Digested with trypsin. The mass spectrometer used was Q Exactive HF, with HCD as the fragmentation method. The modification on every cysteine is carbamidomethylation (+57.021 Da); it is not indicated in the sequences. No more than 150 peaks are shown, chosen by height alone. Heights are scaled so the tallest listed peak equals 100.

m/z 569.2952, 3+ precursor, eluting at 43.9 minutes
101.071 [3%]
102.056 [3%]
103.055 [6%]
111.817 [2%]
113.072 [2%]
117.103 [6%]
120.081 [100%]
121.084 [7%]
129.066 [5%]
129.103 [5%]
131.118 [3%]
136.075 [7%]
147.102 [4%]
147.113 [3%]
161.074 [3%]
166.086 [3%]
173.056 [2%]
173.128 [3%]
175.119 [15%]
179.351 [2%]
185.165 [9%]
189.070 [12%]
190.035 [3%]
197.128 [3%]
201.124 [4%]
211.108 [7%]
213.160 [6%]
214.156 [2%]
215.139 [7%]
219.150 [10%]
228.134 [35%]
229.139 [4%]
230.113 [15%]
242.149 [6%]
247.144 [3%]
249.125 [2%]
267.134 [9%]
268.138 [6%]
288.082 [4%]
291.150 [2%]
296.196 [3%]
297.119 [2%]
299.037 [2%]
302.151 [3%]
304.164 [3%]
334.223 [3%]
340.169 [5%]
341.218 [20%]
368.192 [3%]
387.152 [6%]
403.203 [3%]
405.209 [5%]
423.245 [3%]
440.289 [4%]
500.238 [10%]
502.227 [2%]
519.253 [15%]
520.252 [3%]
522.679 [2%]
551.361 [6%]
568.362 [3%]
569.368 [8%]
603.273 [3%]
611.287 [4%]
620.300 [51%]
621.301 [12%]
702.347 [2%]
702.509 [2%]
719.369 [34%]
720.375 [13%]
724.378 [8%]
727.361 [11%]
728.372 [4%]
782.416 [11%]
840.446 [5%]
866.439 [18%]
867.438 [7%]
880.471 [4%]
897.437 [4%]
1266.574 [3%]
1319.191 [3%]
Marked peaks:
y1	175.119
y2	304.164
y3	405.209
y4	519.253
y5	620.300
y6	719.369
y7	866.439
b2	228.134
b3	341.218
b4	440.289
b7	727.361
b8	840.446
y4-NH3	502.227
y5-NH3	603.273
y6-NH3	702.347
b2-NH3	211.108
internal-GD	173.056
internal-VT-CO	173.128
internal-IV-CO	185.165
internal-VT	201.124
internal-IV	213.160
internal-QI-CO	214.156
internal-FV-CO	219.150
internal-QI	242.149
internal-FV	247.144
internal-GDD	288.082
internal-VGDD	387.152
Imm-Q	101.071
Imm-E	102.056
Imm-F	120.081
Imm-F isotope	121.084
b2 isotope	229.139
y4 isotope	520.252
y5 isotope	621.301
y6 isotope	720.375
y7 isotope	867.438
Proposed peptides:
  VQIVGDDLFVTNTER, probability 99%
Molecular formula: C74H120N20O26; Monoisotopic mass: 1704.8683 Da; Matched intensity: 68%; Bonds covered: 11 of 14; Stretches of unproven order: V1-Q2, G5-D7